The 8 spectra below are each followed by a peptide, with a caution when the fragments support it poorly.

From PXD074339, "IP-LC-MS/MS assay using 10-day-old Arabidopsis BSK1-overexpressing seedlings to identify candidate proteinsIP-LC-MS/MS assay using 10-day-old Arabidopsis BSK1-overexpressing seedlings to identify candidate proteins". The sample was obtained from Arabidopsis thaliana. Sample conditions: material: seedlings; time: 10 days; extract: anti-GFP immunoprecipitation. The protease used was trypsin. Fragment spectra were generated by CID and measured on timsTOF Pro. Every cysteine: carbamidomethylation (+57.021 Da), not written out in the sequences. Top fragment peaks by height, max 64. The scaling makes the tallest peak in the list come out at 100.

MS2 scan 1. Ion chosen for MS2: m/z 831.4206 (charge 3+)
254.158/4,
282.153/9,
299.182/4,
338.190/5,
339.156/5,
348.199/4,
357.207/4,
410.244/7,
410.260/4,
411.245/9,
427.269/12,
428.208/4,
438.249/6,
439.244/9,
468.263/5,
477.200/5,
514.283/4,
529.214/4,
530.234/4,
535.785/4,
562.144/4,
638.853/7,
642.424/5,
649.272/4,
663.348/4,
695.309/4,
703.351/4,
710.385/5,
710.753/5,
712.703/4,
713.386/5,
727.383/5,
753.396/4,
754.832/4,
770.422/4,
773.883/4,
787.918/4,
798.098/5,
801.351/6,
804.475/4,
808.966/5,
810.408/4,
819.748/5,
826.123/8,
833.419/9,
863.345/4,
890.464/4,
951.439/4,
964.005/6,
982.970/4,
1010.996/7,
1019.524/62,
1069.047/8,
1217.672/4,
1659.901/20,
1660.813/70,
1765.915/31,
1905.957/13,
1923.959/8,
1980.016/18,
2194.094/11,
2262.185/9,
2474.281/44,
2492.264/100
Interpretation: QGLGVGGGTPYGFDVGQSERGNVLK (confidence 60%)
Labelled peaks: 2492.264 is prec, 1019.524 is y20++, 1765.915 is y16, 1905.957 is y18-H2O, 2194.094 is y22, 1923.959 is y18, 1069.047 is y21++, 1010.996 is y20-NH3++, 338.190 is b4-H2O, 727.383 is b9, 535.785 is y10-NH3++, 753.396 is y14++

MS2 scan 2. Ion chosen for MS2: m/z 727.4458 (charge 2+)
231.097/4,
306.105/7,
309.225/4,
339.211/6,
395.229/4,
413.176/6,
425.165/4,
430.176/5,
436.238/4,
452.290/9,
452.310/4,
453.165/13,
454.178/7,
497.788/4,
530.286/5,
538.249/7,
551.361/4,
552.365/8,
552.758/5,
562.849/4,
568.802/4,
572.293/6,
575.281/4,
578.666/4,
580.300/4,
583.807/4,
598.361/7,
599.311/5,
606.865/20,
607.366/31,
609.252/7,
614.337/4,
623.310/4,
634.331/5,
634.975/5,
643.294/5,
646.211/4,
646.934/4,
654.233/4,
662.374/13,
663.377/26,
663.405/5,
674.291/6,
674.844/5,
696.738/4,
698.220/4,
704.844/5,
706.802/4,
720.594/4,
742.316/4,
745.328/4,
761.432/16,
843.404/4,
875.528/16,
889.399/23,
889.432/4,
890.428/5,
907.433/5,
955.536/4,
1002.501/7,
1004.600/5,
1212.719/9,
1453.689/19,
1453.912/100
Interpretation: KIPLQLVPVQRY (confidence 90%)
Labelled peaks: 606.865 is y10++, 761.432 is y6, 662.374 is y5, 1212.719 is y10, 663.405 is y11++

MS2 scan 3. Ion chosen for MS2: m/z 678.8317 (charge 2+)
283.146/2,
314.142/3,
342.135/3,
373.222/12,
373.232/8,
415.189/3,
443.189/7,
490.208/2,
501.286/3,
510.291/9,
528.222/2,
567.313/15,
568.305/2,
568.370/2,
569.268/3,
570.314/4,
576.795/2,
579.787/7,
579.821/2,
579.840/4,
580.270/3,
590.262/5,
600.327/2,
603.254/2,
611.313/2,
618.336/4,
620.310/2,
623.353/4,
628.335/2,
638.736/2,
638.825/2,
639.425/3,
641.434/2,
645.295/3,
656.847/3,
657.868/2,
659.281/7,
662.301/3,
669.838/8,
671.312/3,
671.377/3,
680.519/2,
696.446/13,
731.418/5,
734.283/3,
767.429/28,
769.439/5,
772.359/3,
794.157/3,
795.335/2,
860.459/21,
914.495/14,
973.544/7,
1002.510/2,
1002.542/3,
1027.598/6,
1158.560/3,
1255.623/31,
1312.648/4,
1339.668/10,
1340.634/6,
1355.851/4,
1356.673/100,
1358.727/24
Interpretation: TPDEFSIGHPTR (confidence 90%)
Labelled peaks: 1356.673 is prec, 1255.623 is y11, 767.429 is y7, 567.313 is y5, 914.495 is y8, 373.222 is y3, 510.291 is y4, 669.838 is prec-H2O++, 443.189 is b4, 579.787 is y10++, 659.281 is b6-H2O, 590.262 is b5, 314.142 is b3, 1158.560 is y10, 415.189 is a4, 772.359 is b7-H2O, 342.135 is PDE internal

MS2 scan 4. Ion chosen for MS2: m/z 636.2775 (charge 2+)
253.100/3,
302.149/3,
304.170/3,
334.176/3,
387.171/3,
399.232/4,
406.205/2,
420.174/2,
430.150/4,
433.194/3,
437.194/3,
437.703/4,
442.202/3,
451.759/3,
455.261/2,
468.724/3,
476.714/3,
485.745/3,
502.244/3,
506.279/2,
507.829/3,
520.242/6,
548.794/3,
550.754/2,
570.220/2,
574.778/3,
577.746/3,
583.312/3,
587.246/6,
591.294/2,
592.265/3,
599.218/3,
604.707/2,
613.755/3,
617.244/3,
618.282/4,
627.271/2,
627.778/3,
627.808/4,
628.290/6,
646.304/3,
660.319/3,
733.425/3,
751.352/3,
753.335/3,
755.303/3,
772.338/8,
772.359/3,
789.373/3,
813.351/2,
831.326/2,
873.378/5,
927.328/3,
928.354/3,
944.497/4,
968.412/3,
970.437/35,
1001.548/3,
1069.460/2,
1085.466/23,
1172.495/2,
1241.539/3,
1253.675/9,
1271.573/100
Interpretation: VSDPTHDSEER (confidence 99%)
Labelled peaks: 1271.573 is prec, 970.437 is y8, 1085.466 is y9, 772.338 is y6, 520.242 is y4, 873.378 is y7, 304.170 is y2, 627.778 is prec-NH3++, 968.412 is b9, 476.714 is y8-H2O++, 577.746 is y10-H2O++, 437.194 is y7++, 755.303 is y6-NH3, 1172.495 is y10, 627.271 is prec-H2O++

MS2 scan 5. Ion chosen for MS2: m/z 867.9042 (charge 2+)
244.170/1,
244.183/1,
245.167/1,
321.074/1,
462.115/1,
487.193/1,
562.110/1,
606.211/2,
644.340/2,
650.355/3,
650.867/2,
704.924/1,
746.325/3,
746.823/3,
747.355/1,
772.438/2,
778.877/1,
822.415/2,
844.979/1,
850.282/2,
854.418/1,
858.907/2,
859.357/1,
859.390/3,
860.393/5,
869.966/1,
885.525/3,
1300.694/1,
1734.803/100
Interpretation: CCDAVEDIKERDPK (confidence 90%)
Labelled peaks: 1734.803 is prec, 885.525 is y7, 746.823 is b12++ M+1, 859.390 is prec-NH3++, 650.355 is y11++, 746.325 is b12++, 644.340 is y5, 858.907 is prec-H2O++, 606.211 is b5, 850.282 is b7, 772.438 is y6, 778.877 is y13-H2O++, 321.074 is b2, 244.170 is y2

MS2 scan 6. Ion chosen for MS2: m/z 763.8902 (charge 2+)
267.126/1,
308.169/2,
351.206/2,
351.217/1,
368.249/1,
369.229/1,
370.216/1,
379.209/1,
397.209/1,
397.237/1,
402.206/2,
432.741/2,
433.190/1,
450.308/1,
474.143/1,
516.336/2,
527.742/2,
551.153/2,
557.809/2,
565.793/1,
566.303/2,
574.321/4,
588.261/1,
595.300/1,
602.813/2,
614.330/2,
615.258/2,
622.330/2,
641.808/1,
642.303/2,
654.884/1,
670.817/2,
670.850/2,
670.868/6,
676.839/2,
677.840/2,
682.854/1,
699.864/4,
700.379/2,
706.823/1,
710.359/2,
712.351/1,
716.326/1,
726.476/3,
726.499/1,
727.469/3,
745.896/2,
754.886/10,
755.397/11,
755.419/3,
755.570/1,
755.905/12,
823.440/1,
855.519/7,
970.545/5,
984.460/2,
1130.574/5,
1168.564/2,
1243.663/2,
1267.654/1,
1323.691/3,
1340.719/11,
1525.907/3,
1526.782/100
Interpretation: EGPLCDEPIRNVK (confidence 99%)
Labelled peaks: 1526.782 is prec, 755.905 is prec-NH3++ M+1, 755.397 is prec-NH3++, 1340.719 is y11, 754.886 is prec-H2O++, 855.519 is y7, 970.545 is y8, 1130.574 is y9, 1323.691 is y11-NH3, 726.476 is y6, 516.336 is y4, 1243.663 is y10, 622.330 is y10++, 670.850 is y11++, 565.793 is y9++, 397.209 is b4, 379.209 is b4-H2O

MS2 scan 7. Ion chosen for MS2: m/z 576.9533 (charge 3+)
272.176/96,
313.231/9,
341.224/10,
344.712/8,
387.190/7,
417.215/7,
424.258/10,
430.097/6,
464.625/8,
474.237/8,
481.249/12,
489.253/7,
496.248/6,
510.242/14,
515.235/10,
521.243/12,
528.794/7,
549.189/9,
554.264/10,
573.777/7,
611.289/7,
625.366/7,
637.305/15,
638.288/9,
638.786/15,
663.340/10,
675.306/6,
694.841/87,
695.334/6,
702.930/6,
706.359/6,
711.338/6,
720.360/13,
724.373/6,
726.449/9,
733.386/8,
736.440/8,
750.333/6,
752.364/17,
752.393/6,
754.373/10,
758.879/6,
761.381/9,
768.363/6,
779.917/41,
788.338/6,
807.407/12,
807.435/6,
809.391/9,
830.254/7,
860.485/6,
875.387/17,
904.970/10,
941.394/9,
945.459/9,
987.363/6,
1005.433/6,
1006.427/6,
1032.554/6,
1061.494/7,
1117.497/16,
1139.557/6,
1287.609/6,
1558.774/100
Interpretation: GLGLLESDHGLYSDPR (confidence 90%)
Labelled peaks: 1558.774 is y14, 272.176 is y2, 694.841 is y12++, 637.305 is y5, 720.360 is b14-H2O++, 481.249 is b10-H2O++, 521.243 is y9-H2O++, 807.407 is y7, 341.224 is b4, 313.231 is a4, 638.288 is y11++, 474.237 is y4, 573.777 is y10++

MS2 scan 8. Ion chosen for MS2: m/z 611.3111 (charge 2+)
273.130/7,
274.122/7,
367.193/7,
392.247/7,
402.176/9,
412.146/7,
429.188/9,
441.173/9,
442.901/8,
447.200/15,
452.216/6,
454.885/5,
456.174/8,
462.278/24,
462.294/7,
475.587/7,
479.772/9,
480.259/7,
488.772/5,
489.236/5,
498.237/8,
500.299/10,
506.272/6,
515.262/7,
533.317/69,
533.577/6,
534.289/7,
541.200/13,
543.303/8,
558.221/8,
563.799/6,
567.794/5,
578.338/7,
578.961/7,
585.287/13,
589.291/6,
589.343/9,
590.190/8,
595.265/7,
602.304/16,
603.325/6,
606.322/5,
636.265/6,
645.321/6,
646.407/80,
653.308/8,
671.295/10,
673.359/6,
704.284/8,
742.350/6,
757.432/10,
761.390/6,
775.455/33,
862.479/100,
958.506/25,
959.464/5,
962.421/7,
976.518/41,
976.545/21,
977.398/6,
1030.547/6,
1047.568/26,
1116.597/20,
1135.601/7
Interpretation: SSANSELAAMLK (confidence 99%)
Labelled peaks: 862.479 is y8, 646.407 is y6, 533.317 is y5, 976.518 is y9, 775.455 is y7, 1047.568 is y10, 958.506 is y9-H2O, 462.278 is y4, 1116.597 is y11-H2O, 602.304 is prec-H2O++, 757.432 is y7-H2O, 671.295 is b7-H2O, 558.221 is b6-H2O, 274.122 is AAM internal, 480.259 is y9-NH3++, 962.421 is b10, 742.350 is b8-H2O, 1030.547 is y10-NH3, 488.772 is y9++, 567.794 is y11++